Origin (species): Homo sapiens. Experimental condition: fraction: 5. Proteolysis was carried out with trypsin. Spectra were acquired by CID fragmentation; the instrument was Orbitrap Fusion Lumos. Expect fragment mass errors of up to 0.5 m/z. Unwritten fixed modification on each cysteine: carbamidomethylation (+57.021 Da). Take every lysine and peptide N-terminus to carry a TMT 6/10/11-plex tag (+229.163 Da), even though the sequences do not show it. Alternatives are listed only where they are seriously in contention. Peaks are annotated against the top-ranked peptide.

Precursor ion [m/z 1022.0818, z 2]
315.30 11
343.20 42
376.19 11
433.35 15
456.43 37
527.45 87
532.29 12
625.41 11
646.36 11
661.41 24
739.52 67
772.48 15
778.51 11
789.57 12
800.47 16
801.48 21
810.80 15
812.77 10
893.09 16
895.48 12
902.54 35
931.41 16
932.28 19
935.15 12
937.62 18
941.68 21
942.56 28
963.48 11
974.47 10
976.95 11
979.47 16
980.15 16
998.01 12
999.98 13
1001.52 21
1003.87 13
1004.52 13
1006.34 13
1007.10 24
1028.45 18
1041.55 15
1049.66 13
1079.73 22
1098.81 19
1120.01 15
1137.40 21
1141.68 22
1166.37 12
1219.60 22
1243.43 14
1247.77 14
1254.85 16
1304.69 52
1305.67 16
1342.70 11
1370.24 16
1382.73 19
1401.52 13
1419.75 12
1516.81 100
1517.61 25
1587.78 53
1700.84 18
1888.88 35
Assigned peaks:
mz,ion
376.19,y1
433.35,y2
532.29,y3
661.41,y4
789.57,y5
902.54,y6
1304.69,y9
1419.75,y10
1516.81,y11
1587.78,y12
1700.84,y13
343.20,b1
456.43,b2
527.45,b3
739.52,b5
1028.45,b7
1141.68,b8
1382.73,b10
772.48,y5-NH3
315.30,a1
1305.67,y9 13C
1517.61,y11 13C
First choice: LLAPDCEIIQEVGK (confidence 99%)
Formula: C85[13C]8H157N19[15N]2O27S | Explained intensity: 51% | Neutral mass: 2042.149 Da | Order not fixed by the main ion series: C6-E7